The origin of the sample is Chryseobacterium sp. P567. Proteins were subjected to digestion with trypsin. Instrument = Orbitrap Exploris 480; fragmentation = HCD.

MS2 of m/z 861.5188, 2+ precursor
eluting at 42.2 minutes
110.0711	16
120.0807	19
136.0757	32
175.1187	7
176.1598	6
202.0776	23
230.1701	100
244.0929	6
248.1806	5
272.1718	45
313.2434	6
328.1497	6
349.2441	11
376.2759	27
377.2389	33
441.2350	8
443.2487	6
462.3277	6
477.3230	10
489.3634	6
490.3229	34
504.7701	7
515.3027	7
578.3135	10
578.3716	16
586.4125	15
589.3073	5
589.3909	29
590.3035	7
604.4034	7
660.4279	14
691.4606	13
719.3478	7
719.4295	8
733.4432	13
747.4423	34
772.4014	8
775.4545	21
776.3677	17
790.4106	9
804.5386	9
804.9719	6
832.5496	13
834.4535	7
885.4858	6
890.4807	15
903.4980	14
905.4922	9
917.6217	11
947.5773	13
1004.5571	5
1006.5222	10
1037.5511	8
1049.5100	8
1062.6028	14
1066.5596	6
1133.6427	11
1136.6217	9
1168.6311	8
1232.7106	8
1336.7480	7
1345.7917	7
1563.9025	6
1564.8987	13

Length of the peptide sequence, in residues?
Length: 11 residues.

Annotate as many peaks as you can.
y3 +K[TMT6plex]PL	586.4125
y5 +FV	832.5496
y6 +D	947.5773
y7 +N[Deamidated]	1062.6028
y8 +A	1133.6427
y9 +V	1232.7106
y10 +I	1345.7917
b1 +[TMT6plex]-F	377.2389
b2 +I	490.3229
b3 +V	589.3909
b4 +A	660.4279
b5 +N[Deamidated]	775.4545
b6 +D	890.4807
b7 +F	1037.5511
b8 +V	1136.6217
b9^2 +K[TMT6plex]	747.4423
a1	349.2441
a2	462.3277
internal-FVK[TMT6plex]	604.4034
internal-DFVK[TMT6plex]	719.4295
immonium F	120.0807
cleaved tag	230.1701

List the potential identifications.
{"[TMT6plex]-FIVAN[Deamidated]DFVK[TMT6plex]PL": 0.99}

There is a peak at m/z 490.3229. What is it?
m/z 490.3229 is identified as b2, representing the first 2 residues (FI), charge 1+.

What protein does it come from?
Large ribosomal subunit protein uL16 (rplP, A0A411DNG4, Chryseobacterium indologenes), residues 131 to 141.